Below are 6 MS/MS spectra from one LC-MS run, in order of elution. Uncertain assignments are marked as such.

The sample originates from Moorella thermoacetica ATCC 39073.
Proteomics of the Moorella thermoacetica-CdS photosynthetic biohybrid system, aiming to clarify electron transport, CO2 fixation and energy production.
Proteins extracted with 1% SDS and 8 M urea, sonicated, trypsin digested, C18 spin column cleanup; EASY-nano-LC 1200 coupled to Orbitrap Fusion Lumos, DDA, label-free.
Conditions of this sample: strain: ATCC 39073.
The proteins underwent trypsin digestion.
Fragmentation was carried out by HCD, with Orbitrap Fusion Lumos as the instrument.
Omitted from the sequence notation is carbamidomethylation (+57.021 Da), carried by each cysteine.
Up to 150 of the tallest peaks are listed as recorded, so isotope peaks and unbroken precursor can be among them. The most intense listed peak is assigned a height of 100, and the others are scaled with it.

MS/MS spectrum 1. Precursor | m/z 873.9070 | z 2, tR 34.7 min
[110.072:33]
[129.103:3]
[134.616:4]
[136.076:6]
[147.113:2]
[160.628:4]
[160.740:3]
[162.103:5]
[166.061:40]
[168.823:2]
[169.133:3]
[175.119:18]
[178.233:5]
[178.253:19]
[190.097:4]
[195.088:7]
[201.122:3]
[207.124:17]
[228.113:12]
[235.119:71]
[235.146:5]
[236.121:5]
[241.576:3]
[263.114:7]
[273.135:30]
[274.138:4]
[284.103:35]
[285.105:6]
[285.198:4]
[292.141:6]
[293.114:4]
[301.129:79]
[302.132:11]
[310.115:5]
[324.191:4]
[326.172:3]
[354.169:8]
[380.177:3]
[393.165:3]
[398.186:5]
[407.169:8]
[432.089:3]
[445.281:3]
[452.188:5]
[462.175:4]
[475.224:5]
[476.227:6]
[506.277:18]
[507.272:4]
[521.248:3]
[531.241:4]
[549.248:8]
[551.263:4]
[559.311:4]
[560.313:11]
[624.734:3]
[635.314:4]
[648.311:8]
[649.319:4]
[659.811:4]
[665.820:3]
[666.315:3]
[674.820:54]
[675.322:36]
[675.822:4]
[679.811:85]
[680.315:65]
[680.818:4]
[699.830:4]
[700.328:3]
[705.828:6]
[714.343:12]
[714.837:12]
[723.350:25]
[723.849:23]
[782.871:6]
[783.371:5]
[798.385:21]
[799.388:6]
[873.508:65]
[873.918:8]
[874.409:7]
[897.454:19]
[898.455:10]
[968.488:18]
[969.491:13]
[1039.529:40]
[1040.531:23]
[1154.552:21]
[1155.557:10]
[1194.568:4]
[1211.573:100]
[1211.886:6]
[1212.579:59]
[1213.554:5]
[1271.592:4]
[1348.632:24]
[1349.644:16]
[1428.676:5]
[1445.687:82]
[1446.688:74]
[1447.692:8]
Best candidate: YHPHGDAAVYETMVR isolated at M+1
Estimated probability: 0.99
Modifications: none
Molecular formula: C77H112N22O23S
Calculated mass: 1744.7991 Da
Neutral mass: 1745.799 Da (M+1 peak)
Annotation:
175.119: y1
506.277: y4
635.314: y5
798.385: y6
897.454: y7
968.488: y8
1039.529: y9
1154.552: y10
1211.573: y11
1348.632: y12
674.820: y12²⁺
1445.687: y13
723.350: y13²⁺
301.129: b2
398.186: b3
665.820: y12-H2O²⁺
714.343: y13-H2O²⁺
714.837: y13-NH3²⁺
782.871: y14-H2O²⁺
380.177: b3-H2O
273.135: a2
195.088: internal HG
207.124: internal HP-CO
235.119: internal HP
292.141: internal PHG
293.114: internal YE
310.115: internal HGD
407.169: internal PHGD
110.072: Imm-H
136.076: Imm-Y
236.121: internal HP 13C
274.138: a2 13C
302.132: b2 13C
675.322: y12²⁺ 13C
675.822: y12²⁺ 13C2
723.849: y13²⁺ 13C
783.371: y14-H2O²⁺ 13C
799.388: y6 13C
898.455: y7 13C
969.491: y8 13C
1040.531: y9 13C
1155.557: y10 13C
1212.579: y11 13C
1349.644: y12 13C
1446.688: y13 13C
1447.692: y13 13C2

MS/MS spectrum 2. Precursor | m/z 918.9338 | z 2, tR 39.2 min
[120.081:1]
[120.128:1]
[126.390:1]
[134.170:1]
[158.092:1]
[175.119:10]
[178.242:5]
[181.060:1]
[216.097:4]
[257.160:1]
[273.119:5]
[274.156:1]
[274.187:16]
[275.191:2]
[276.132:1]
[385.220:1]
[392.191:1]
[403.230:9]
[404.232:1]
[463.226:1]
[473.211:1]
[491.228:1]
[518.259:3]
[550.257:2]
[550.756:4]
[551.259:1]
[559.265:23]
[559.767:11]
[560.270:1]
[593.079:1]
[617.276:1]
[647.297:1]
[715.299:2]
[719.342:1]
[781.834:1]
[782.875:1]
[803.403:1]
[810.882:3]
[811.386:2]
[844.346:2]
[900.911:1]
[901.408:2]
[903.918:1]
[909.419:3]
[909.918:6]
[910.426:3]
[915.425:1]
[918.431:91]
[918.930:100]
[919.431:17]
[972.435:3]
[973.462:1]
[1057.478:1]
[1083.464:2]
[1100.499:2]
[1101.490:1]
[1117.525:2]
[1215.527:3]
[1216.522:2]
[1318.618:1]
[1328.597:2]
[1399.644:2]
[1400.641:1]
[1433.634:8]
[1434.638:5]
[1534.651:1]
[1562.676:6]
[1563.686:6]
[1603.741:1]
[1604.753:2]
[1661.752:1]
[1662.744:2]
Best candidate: SQGFALDQGEREDEVR isolated at M+1
Estimated probability: 0.99
Modifications: none
Molecular formula: C75H118N24O30
Calculated mass: 1834.8446 Da
Neutral mass: 1835.853 Da (M+1 peak)
Annotation:
175.119: y1
274.187: y2
403.230: y3
518.259: y4
647.297: y5
803.403: y6
1117.525: y9
559.265: y9²⁺
810.882: y14²⁺
216.097: b2
273.119: b3
491.228: b5
719.342: b7
1318.618: b12
1433.634: b13
1562.676: b14
781.834: b14²⁺
1661.752: b15
158.092: y1-NH3
257.160: y2-NH3
385.220: y3-H2O
915.425: y7-NH3
972.435: y8-NH3
1100.499: y9-NH3
550.257: y9-H2O²⁺
550.756: y9-NH3²⁺
1215.527: y10-NH3
1328.597: y11-NH3
1399.644: y12-NH3
1603.741: y14-NH3
473.211: b5-H2O
909.419: prec-H2O²⁺
909.918: prec-NH3²⁺
918.431: prec²⁺
276.132: internal GFA
120.081: Imm-F
275.191: y2 13C
404.232: y3 13C
551.259: y9-NH3²⁺ 13C
559.767: y9²⁺ 13C
560.270: y9²⁺ 13C2
811.386: y14²⁺ 13C
910.426: prec-NH3²⁺ 13C
918.930: prec²⁺ 13C
919.431: prec²⁺ 13C2
1216.522: y10-NH3 13C
1400.641: y12-NH3 13C
1434.638: b13 13C
1563.686: b14 13C
1604.753: y14-NH3 13C
1662.744: b15 13C

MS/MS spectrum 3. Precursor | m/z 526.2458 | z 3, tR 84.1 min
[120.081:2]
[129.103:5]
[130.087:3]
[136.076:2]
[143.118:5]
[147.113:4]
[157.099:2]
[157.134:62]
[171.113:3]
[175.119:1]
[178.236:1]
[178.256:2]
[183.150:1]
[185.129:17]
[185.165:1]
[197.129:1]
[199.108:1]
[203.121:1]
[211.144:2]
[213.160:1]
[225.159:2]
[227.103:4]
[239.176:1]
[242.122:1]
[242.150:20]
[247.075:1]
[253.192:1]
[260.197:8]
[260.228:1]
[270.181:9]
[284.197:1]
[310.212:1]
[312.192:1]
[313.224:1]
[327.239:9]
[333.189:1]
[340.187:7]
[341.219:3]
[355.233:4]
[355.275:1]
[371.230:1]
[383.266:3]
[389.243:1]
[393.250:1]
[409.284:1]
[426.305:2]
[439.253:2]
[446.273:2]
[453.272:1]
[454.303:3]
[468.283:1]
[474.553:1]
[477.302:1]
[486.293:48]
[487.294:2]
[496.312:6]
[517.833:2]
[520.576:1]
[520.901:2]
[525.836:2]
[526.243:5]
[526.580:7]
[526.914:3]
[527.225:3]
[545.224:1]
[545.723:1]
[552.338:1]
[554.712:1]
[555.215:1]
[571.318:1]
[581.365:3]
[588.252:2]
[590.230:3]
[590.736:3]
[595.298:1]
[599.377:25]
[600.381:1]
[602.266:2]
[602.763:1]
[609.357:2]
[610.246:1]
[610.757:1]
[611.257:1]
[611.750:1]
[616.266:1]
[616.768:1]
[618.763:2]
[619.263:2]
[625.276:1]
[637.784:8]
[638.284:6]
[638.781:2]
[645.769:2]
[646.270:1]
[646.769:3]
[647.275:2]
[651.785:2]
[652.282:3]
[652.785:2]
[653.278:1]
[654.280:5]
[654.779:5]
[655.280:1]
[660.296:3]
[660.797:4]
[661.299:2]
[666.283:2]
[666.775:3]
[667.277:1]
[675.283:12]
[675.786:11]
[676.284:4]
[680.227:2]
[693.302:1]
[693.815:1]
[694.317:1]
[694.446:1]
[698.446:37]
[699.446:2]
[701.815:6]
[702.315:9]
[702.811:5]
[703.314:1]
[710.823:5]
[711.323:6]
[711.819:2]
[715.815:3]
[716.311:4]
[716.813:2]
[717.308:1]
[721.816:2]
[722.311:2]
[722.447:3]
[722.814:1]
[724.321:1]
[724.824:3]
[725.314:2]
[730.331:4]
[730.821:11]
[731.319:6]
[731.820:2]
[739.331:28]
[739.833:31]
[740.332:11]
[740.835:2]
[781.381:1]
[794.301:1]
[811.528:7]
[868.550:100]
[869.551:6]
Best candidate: not identified
Neutral mass: 1575.716 Da

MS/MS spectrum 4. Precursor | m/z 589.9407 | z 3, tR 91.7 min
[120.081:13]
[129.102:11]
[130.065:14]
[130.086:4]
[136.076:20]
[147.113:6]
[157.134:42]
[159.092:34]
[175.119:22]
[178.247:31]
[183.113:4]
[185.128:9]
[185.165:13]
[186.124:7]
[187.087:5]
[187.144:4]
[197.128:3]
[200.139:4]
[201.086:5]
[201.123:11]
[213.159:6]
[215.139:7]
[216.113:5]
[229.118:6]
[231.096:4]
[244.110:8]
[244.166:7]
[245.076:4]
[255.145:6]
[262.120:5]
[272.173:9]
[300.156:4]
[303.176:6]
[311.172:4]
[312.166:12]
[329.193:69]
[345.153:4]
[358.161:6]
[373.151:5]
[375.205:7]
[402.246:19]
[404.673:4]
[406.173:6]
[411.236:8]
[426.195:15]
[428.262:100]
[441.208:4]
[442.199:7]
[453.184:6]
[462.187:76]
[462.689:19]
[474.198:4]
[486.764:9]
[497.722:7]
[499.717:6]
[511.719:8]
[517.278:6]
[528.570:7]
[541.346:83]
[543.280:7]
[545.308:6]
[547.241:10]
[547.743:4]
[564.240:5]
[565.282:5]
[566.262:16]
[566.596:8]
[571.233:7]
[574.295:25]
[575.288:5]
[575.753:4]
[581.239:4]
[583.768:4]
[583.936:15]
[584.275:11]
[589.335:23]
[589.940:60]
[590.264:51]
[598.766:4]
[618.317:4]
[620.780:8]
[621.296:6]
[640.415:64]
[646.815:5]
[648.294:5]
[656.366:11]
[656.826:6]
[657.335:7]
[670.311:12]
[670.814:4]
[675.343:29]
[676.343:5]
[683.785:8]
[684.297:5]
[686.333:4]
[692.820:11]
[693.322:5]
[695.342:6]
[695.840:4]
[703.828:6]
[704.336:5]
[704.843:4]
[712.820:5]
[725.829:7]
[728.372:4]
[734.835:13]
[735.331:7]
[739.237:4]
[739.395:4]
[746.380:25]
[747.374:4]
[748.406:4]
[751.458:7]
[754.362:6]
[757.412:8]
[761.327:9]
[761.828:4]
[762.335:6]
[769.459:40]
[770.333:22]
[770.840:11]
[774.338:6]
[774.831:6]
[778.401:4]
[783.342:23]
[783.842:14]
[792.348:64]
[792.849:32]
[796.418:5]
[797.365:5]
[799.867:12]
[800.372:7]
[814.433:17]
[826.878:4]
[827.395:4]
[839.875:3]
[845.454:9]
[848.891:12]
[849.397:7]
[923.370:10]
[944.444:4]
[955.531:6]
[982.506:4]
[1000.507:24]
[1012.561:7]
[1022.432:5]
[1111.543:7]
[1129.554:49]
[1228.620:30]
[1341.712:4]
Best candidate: ALDEVLEDVATGDVQR and a calcium ion in place of two protons (+37.947 Da), position not fixed by the fragments
Estimated probability: 0.90
Neutral mass: 1766.800 Da
Annotation:
175.119: y1
303.176: y2
402.246: y3
517.278: y4
574.295: y5
675.343: y6
746.380: y7
845.454: y8
499.717: y9²⁺
564.240: y10²⁺
620.780: y11²⁺
670.311: y12²⁺
734.835: y13²⁺
792.348: y14²⁺
528.570: y14³⁺
848.891: y15²⁺
566.262: y15³⁺
185.128: b2
300.156: b3
923.370: b8
1022.432: b9
657.335: y6-H2O
728.372: y7-H2O
725.829: y13-H2O²⁺
783.342: y14-H2O²⁺
839.875: y15-H2O²⁺
157.134: a2
583.936: prec-H2O³⁺
589.940: prec³⁺
358.161: internal LDE
566.596: y15³⁺ 13C
584.275: prec-H2O³⁺ 13C
670.814: y12²⁺ 13C
676.343: y6 13C
735.331: y13²⁺ 13C
783.842: y14-H2O²⁺ 13C
792.849: y14²⁺ 13C
849.397: y15²⁺ 13C

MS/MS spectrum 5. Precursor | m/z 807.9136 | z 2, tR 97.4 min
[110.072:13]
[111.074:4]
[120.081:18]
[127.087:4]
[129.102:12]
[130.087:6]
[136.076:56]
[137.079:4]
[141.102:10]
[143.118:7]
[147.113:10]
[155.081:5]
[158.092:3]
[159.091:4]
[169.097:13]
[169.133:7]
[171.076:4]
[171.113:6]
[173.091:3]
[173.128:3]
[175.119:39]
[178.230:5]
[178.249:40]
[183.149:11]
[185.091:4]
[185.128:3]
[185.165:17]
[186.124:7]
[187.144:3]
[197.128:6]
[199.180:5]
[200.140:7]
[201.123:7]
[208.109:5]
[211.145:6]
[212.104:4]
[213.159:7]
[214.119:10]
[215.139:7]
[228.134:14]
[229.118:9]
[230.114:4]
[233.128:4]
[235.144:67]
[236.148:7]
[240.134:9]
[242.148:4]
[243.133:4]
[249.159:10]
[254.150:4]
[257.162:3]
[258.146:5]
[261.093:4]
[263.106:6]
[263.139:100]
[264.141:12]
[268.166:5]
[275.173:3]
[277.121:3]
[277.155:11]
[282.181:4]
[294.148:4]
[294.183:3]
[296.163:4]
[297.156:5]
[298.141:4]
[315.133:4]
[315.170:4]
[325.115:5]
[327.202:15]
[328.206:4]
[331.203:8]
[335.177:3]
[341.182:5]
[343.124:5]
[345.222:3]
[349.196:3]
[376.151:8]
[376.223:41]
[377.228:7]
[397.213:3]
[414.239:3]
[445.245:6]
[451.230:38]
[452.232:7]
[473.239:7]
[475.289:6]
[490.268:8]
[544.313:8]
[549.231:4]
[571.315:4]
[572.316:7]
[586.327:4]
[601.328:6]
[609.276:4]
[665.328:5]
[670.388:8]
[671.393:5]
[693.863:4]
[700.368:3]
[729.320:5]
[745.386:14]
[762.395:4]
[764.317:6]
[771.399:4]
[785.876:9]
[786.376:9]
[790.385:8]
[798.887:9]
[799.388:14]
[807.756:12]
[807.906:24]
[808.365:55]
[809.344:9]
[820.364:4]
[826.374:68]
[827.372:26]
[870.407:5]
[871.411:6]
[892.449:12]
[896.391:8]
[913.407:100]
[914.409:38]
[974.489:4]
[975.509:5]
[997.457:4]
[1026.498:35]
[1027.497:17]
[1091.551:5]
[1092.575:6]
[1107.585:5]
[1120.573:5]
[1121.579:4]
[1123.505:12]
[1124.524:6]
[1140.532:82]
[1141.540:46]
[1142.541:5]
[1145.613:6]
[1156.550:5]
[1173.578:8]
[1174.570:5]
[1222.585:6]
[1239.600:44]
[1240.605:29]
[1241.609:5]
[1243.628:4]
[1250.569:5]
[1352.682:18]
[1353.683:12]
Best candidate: VYLVNLSPYDFER
Estimated probability: 0.99
Modifications: none
Molecular formula: C76H111N17O22
Calculated mass: 1613.8090 Da
Mass error: +2.3 ppm
Neutral mass: 1613.813 Da
Annotation:
175.119: y1
451.230: y3
729.320: y5
826.374: y6
913.407: y7
1026.498: y8
1140.532: y9
1239.600: y10
1352.682: y11
263.139: b2
376.223: b3
475.289: b4
158.092: y1-NH3
549.231: y4-NH3
1123.505: y9-NH3
235.144: a2
173.128: internal LS-CO
185.091: internal SP
185.165: internal LV-CO
186.124: internal VN-CO
200.140: internal NL-CO
201.123: internal LS
213.159: internal LV
214.119: internal VN
228.134: internal NL
249.159: internal YL-CO
277.155: internal YL
327.202: internal LVN
376.151: internal PYD
490.268: internal YLVN
120.081: Imm-F
136.076: Imm-Y
137.079: Imm-Y 13C
236.148: a2 13C
264.141: b2 13C
328.206: internal LVN 13C
377.228: b3 13C
452.232: y3 13C
827.372: y6 13C
914.409: y7 13C
1027.497: y8 13C
1141.540: y9 13C
1142.541: y9 13C2
1240.605: y10 13C
1241.609: y10 13C2
1353.683: y11 13C

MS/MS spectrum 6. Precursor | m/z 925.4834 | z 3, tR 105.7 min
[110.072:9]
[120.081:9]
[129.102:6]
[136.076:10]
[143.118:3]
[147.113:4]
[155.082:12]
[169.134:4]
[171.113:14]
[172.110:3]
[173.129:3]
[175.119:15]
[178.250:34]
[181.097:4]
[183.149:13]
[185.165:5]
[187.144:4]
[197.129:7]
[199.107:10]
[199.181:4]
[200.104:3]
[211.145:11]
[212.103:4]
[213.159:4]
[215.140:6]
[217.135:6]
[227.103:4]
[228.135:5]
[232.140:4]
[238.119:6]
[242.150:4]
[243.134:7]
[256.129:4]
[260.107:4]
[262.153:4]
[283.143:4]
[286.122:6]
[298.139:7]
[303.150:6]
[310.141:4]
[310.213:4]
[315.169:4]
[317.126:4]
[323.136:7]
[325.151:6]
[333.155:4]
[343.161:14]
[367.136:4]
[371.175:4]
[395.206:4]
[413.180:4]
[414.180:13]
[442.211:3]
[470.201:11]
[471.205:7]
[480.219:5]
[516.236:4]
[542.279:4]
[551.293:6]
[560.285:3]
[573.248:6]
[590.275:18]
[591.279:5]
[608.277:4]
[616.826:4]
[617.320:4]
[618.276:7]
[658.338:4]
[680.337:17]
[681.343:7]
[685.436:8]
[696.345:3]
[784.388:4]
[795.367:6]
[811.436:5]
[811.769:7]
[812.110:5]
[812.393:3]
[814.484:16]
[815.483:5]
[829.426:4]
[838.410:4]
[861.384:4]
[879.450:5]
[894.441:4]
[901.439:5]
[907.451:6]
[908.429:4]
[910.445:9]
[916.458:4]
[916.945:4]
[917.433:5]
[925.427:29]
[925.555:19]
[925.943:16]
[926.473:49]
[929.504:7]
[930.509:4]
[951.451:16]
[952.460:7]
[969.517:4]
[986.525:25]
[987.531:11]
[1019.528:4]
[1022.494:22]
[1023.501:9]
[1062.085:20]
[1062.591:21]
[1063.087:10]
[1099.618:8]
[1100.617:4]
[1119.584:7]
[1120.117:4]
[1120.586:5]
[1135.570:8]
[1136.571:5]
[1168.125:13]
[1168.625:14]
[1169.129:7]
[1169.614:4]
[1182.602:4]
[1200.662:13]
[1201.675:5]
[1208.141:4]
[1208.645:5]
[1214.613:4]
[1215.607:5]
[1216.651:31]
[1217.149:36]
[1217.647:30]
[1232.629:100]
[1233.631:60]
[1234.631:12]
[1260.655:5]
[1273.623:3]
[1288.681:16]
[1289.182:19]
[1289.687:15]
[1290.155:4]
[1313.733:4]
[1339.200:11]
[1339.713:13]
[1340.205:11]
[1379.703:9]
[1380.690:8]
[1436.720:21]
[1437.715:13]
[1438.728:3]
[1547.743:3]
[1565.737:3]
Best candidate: PTGSPPDWGRPEALLTIGDEALQVVR
Estimated probability: 0.99
Modifications: none
Molecular formula: C123H196N34O39
Calculated mass: 2773.4399 Da
Mass error: -4.1 ppm
Neutral mass: 2773.428 Da
Annotation:
175.119: y1
685.436: y6
814.484: y7
929.504: y8
986.525: y9
1099.618: y10
1200.662: y11
1313.733: y12
1062.085: y19²⁺
1168.125: y21²⁺
1216.651: y22²⁺
1288.681: y24²⁺
1339.200: y25²⁺
199.107: b2
256.129: b3
343.161: b4
181.097: b2-H2O
238.119: b3-H2O
325.151: b4-H2O
829.426: b16-H2O²⁺
171.113: a2
228.135: a3
315.169: a4
298.139: internal PEA
310.141: internal PPD
815.483: y7 13C
930.509: y8 13C
987.531: y9 13C
1062.591: y19²⁺ 13C
1063.087: y19²⁺ 13C2
1100.617: y10 13C
1168.625: y21²⁺ 13C
1169.129: y21²⁺ 13C2
1201.675: y11 13C
1217.149: y22²⁺ 13C
1217.647: y22²⁺ 13C2
1289.182: y24²⁺ 13C
1289.687: y24²⁺ 13C2